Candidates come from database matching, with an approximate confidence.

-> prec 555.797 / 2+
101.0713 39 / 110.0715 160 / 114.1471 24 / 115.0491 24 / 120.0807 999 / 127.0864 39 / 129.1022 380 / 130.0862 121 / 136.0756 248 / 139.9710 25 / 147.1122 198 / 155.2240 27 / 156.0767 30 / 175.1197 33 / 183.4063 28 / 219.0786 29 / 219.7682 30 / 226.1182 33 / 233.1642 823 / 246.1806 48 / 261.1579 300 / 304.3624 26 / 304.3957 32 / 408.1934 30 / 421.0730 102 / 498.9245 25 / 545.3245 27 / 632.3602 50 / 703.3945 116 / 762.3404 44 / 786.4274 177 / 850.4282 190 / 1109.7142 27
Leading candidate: not identified
Neutral mass: 1109.579 Da

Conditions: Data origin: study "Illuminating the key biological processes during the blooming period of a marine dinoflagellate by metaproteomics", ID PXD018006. organism=Prorocentrum donghaiense. Conditions of this sample: material: cells (field phytoplankton); setting: coastal sea, dinoflagellate bloom area; extract: tryptic peptides, high-pH reversed-phase fraction. Enzyme used for proteolysis: trypsin. Setup: Q Exactive HF, HCD.